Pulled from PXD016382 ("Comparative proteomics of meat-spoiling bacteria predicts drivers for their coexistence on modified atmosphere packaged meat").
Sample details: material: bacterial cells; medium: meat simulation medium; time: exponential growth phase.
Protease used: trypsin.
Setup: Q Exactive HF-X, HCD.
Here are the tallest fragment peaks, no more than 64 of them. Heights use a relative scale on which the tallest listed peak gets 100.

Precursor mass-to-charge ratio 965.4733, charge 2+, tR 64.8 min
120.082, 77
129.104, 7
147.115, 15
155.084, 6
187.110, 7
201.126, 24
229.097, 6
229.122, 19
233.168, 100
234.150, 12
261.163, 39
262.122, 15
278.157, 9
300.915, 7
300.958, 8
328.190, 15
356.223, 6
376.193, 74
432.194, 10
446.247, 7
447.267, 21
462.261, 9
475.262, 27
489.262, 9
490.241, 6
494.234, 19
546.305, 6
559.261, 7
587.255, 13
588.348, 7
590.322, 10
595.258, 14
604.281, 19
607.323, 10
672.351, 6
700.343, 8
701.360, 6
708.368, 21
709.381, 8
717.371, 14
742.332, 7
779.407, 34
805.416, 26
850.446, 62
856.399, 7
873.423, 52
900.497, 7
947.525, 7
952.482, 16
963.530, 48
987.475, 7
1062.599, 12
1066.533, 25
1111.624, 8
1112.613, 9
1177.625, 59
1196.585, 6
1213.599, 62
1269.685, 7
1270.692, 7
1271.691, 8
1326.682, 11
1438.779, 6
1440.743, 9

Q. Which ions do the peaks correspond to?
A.
m/z 147.12: y1 +K
m/z 234.15: y2 +S
m/z 462.26: y4 +DL
m/z 590.32: y5 +Q
m/z 805.42: y7 +SQ
m/z 952.48: y8 +F
m/z 1066.53: y9 +N
m/z 1213.60: y10 +F
m/z 1326.68: y11 +I
m/z 1440.74: y12 +N
m/z 229.12: b2 +DI
m/z 376.19: b3 +F
m/z 490.24: b4 +N
m/z 604.28: b5 +N
m/z 717.37: b6 +I
m/z 129.10: y1-18
m/z 701.36: y6-17
m/z 1196.59: y10-17
m/z 587.26: b5-17
m/z 700.34: b6-17
m/z 201.13: a2
m/z 120.08: Imm-F

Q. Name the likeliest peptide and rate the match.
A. DIFNNIFNFSQQDLSK
Conf.: high
Competing matches: none

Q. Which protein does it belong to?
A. AAA family ATPase (KIJ12_02495, A0A9Q3SUN3, Leuconostoc gasicomitatum), residues 121 to 136.

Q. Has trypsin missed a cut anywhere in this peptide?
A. No, none.

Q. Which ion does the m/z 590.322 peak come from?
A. m/z 590.322, ion y5, the last 5 residues (QDLSK), charge 1+.